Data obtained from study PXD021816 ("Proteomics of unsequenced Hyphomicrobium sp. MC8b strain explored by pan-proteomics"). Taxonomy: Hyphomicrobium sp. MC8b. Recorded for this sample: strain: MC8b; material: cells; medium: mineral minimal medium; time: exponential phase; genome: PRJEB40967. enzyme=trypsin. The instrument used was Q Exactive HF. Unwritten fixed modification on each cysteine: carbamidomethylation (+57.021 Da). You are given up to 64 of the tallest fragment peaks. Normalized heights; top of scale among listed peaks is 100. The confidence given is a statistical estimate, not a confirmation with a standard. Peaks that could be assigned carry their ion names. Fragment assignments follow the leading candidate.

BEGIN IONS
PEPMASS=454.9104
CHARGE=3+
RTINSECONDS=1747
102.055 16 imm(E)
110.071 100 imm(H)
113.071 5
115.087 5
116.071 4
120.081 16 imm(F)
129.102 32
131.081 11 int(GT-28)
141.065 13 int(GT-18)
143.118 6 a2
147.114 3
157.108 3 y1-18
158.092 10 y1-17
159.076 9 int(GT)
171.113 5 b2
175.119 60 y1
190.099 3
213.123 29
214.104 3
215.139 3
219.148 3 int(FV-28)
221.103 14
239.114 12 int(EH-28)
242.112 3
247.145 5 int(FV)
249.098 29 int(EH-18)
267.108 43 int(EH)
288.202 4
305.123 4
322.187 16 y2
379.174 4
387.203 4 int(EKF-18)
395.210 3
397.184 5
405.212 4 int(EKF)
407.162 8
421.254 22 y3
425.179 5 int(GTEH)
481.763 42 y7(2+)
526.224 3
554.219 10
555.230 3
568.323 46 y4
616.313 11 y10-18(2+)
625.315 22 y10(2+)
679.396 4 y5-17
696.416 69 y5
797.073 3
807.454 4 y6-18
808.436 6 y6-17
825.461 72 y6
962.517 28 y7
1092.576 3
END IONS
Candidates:
* IGTEHEKFVFR - near certain
Modified residues: none
Chemical formula: C63H95N17O17
Share of listed intensity explained: 82%
Bond coverage: 9 of 10